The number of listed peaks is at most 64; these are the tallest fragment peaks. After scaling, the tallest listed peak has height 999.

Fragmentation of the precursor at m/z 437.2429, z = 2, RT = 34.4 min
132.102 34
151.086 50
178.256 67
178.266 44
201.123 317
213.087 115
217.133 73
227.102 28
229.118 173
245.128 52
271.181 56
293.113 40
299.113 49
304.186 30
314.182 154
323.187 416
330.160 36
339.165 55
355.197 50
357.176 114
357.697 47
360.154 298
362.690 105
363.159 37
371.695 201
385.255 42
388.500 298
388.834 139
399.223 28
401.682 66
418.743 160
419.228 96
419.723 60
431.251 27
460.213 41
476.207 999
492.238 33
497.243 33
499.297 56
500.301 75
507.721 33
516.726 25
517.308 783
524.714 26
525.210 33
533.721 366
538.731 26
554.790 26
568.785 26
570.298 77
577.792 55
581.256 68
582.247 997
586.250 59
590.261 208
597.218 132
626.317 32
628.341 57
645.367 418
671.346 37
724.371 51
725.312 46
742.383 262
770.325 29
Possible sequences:
#1 DLQGRTAL (0.98)
Chemical formula: C36H64N12O13
Monoisotopic mass: 872.4716 Da
Error: -0.4 ppm
Explained intensity: 39%
Backbone bonds with an ion: 5 of 7
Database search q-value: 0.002
Order not fixed by the main ion series: D1-L2, G4-R5
Ions assigned:
132.102 → y1
201.123 → a2
229.118 → b2
304.186 → y3
314.182 → y6-H2O^2
323.187 → y6^2
339.165 → b3-H2O
357.176 → b3
362.690 → b7-H2O^2
371.695 → b7^2
499.297 → y5-H2O
517.308 → y5
570.298 → b5
628.341 → y6-NH3
645.367 → y6
671.346 → b6
724.371 → b7-H2O
742.383 → b7

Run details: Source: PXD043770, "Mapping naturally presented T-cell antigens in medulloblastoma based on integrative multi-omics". Organism of origin: Homo sapiens. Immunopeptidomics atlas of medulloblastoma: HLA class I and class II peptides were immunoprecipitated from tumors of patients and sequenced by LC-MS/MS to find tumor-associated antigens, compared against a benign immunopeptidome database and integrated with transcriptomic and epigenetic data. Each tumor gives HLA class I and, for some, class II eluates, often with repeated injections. Recorded for this sample: material: brain tumor tissue; clinical group: medulloblastoma; extract: HLA class I immunoprecipitation (W6/32). There was no protease digestion in this experiment. Instrument used: Orbitrap Fusion Lumos. Fragmentation used: CID.